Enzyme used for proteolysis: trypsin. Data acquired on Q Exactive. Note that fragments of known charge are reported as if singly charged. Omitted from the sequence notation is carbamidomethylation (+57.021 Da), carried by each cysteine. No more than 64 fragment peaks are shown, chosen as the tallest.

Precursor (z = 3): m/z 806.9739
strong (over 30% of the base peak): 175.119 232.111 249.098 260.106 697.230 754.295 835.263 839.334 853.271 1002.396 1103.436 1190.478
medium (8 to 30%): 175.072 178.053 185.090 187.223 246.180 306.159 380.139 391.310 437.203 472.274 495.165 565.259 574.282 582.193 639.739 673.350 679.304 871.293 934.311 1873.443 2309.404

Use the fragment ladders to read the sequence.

Converting the precursor at m/z 806.9739 (3+) to neutral mass gives 2417.900 Da.

Stepping through the y ions from the C-terminus, beginning from water plus a proton (19.018):
y1 175.119: +156.101 = R
y2 306.159: +131.040 = M
y3 437.203: +131.044 = M
y4 565.259: +128.056 = Q
y5 679.304: +114.045 = N
y6 839.334: +160.030 = C(+57.02)
y7 1002.396: +163.062 = Y
y8 1103.436: +101.040 = T
y9 1190.478: +87.042 = S
Mass difference, last y ion to MH+: 1228.43 = a gap that this step does not resolve

Take a proton (1.007) as the start and read the b series from the N-terminus:
b2 249.098: +248.091 = a gap, perhaps M(+15.99) + T
b3 380.139: +131.041 = M
b4 495.165: +115.026 = D
b5 582.193: +87.028 = S
b6 697.230: +115.037 = D
b8 871.293: +174.063 = a gap consistent with S + S

The complement of y 1190.478 lies 358.14 from b 871.293: a gap that this step does not resolve

Combined: <gap 248.091>MDSD<gap 174.063><gap 358.14>STYCNQMMR. These steps give only the mass of each gap.

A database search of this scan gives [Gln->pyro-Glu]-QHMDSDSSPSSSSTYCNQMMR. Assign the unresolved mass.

248.091: [Gln->pyro-Glu]-QH, 248.091 by calculation
174.063: SS, 174.064 by calculation
358.14: PSSS, 358.149 by calculation
The peptide's calculated mass is 2417.898 Da.

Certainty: 0.99
Peaks accounted for: internal SS 175.072, y1 175.119, internal SP 185.090, internal QM-CO 232.111, b2 249.098, internal QM 260.106, y2 306.159, b3 380.139, y3 437.203, b4 495.165, y4 565.259, b5 582.193, y5 679.304, b6 697.230, y6 839.334, b8-H2O 853.271, b8 871.293, y7 1002.396, y8 1103.436, y9 1190.478